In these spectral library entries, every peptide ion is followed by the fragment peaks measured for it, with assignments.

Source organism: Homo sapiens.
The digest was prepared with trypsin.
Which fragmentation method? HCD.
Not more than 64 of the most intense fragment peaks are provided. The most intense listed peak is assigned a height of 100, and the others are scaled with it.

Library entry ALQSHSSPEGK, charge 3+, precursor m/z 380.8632
129.10   100 y1-H2O+,
157.14   94 a2+,
543.33   75,
110.07   60 Imm-H,
470.22   59 y9-NH3++,
297.07   52,
204.14   49 y2+,
469.72   48 y9-H2O++,
400.27   41,
147.11   37 y1+,
604.30   36 y6+,
430.23   33 y4+,
363.11   33,
244.17   29,
513.36   28,
461.22   25,
336.13   24,
327.19   23,
130.09   20 y1-NH3+,
414.70   20 y8++,
346.53   20,
421.75   20,
185.13   19 b2+,
266.04   12,
517.27   11 y5+,
232.06   11,
225.10   11 SH internal,
741.35   11 y7+,
374.53   11,
298.10   11,
478.73   11 y9++,
216.14   11,
346.20   10,
535.78   10,
371.18   10 y7++,
374.86   10 p-H2O+++,
627.24   10,
417.23   10,
369.18   10,
828.39   9 y8+,
383.25   9,
226.16   9,
272.17   8,
506.25   8,
275.08   8,
279.06   8,
284.05   8,
627.40   8,
210.08   8,
803.57   8,
305.99   7,
497.23   7,
408.38   7,
216.10   7 QS internal,
399.15   7,
413.24   7,
242.15   7 LQ internal,
408.34   7,
171.11   7,
253.17   7,
195.09   7,
157.15   7,
461.71   7,
173.13   7
Reliability: very strong